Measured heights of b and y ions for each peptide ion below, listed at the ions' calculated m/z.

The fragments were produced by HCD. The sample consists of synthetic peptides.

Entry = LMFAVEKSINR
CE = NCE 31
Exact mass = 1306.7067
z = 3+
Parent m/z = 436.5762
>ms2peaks
* 175.119, 9 (y1)
* 245.132, 14 (b2)
* 289.162, 7 (y2)
* 309.190, 8 (y5(2+))
* 373.711, 9 (y6(2+))
* 392.200, 1 (b3)
* 402.246, 8 (y3)
* 423.246, 37 (y7(2+))
* 458.764, 52 (y8(2+))
* 489.278, 53 (y4)
* 532.298, 100 (y9(2+))
* 597.819, 46 (y10(2+))
* 617.373, 49 (y5)
* 746.416, 71 (y6)
* 845.484, 39 (y7)
* 916.521, 25 (y8)
* 1063.589, 4 (y9)
//

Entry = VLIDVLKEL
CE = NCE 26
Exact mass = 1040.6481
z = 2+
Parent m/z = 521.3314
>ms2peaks
* 132.102, 6 (y1)
* 213.160, 73 (b2)
* 261.145, 2 (y2)
* 326.244, 7 (b3)
* 389.239, 16 (y3)
* 415.255, 9 (y7(2+))
* 441.271, 12 (b4)
* 471.797, 3 (y8(2+))
* 502.324, 15 (y4)
* 540.339, 6 (b5)
* 601.392, 16 (y5)
* 653.423, 4 (b6)
* 716.419, 53 (y6)
* 781.518, 2 (b7)
* 829.503, 100 (y7)
* 910.561, 10 (b8)
* 942.587, 14 (y8)
//

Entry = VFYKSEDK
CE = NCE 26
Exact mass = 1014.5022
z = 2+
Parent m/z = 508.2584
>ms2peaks
* 147.113, 21 (y1)
* 247.144, 33 (b2)
* 262.140, 21 (y2)
* 385.190, 15 (y6(2+))
* 391.182, 1 (y3)
* 410.207, 2 (b3)
* 458.724, 51 (y7(2+))
* 478.214, 19 (y4)
* 606.309, 21 (y5)
* 625.334, 1 (b5)
* 754.377, 8 (b6)
* 769.373, 100 (y6)
* 869.404, 12 (b7)
* 916.441, 28 (y7)
//

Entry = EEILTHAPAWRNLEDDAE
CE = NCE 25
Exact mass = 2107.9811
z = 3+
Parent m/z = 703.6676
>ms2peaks
* 148.060, 100 (y1)
* 219.098, 27 (y2)
* 259.092, 12 (b2)
* 334.124, 2 (y3)
* 372.177, 5 (b3)
* 449.151, 2 (y4)
* 485.261, 1 (b4)
* 578.194, 2 (y5)
* 586.308, 2 (b5)
* 652.841, 3 (b11(2+))
* 709.862, 2 (b12(2+))
* 723.367, 5 (b6)
* 766.404, 8 (b13(2+))
* 794.404, 14 (b7)
* 812.871, 3 (y14(2+))
* 830.926, 13 (b14(2+))
* 869.413, 6 (y15(2+))
* 888.439, 12 (b15(2+))
* 925.955, 10 (y16(2+))
* 945.953, 88 (b16(2+))
* 981.471, 72 (b17(2+))
* 990.477, 1 (y17(2+))
* 1315.591, 4 (y11)
//

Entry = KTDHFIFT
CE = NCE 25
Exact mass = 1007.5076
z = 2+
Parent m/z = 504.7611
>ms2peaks
* 120.066, 28 (y1)
* 230.150, 1 (b2)
* 241.622, 1 (b4(2+))
* 267.134, 98 (y2)
* 315.156, 13 (b5(2+))
* 345.177, 2 (b3)
* 371.698, 46 (b6(2+))
* 380.218, 2 (y3)
* 445.232, 100 (b7(2+))
* 482.236, 8 (b4)
* 527.286, 1 (y4)
* 629.304, 11 (b5)
* 664.345, 1 (y5)
* 742.388, 40 (b6)
* 779.372, 1 (y6)
* 880.420, 2 (y7)
* 889.457, 11 (b7)
//

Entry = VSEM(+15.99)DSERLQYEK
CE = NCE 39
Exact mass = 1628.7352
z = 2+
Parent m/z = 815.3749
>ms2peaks
* 147.113, 100 (y1)
* 187.108, 37 (b2)
* 276.155, 38 (y2)
* 316.150, 7 (b3)
* 439.219, 45 (y3)
* 526.772, 12 (y8(2+))
* 567.277, 12 (y4)
* 680.361, 13 (y5)
* 836.462, 16 (y6)
* 950.388, 13 (b8)
* 965.505, 16 (y7)
* 1052.537, 59 (y8)
* 1167.564, 38 (y9)
* 1191.531, 15 (b10)
//